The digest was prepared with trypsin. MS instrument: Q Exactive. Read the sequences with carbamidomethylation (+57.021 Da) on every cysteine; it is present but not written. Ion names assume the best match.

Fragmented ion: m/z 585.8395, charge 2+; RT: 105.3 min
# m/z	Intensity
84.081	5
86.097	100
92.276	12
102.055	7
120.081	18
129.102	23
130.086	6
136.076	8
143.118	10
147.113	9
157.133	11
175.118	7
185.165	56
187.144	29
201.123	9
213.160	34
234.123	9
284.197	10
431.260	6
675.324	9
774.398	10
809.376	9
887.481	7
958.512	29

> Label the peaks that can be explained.
y1 +K at 147.11; y5 at 431.26; y7 +ED at 675.32; y8 +V at 774.40; y9 +L at 887.48; y10 +A at 958.51; b2 +IV at 213.16; b3 +A at 284.20; y1-H2O at 129.10; y1-NH3 at 130.09; y2-NH3 at 201.12; a2 at 185.17; imm(K-NH3) at 84.08; imm(L/I) at 86.10; imm(E) at 102.06

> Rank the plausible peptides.
IVALVEDVGGAK, 0.99

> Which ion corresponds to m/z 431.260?
m/z 431.260 = y5; the last 5 residues (VGGAK), charge 1+.

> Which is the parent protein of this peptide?
Uncharacterized protein (THAPSDRAFT_22521, B8C1M5, Thalassiosira pseudonana), residues 206 to 217.

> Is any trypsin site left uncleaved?
It has none.